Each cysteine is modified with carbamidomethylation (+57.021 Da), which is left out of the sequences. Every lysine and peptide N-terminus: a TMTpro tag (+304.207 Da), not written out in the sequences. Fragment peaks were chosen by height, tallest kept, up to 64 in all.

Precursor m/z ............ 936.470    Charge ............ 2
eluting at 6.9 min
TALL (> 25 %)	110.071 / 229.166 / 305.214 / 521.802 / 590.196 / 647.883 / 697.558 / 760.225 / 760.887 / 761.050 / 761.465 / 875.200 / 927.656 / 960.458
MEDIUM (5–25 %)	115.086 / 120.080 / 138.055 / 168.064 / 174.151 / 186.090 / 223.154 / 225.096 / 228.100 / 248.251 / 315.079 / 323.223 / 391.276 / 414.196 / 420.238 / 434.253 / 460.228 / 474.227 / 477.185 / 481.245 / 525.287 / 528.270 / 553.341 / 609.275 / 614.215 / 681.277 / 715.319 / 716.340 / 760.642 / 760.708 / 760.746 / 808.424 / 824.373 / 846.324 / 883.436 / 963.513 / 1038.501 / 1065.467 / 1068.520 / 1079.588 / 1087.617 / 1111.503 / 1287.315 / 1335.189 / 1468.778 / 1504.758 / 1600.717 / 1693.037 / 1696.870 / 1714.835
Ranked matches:
* ECSLDSDYFK: 90%
PTMs: only the fixed ones; Molecular formula: C70[13C]14H128N14[15N]4O27S; Calculated monoisotopic mass: 1870.9268 Da; Taxon: Homo sapiens; Residues the ladder does not order: C2-D5, S6-D7, Y8-K10
Ion assignments: 761.465 -> y3; 963.513 -> y5; 434.253 -> b1; 1111.503 -> b7; 120.080 -> immonium F; 305.214 -> whole tag

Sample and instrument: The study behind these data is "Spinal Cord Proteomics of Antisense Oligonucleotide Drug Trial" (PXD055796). The sample was taken from Homo sapiens. Sample conditions: run type: fraction series; material: spinal cord tissue; extract: high-pH reversed-phase peptide fraction; fraction: 60. The enzyme used for digestion was trypsin. Acquisition: HCD on Orbitrap Astral.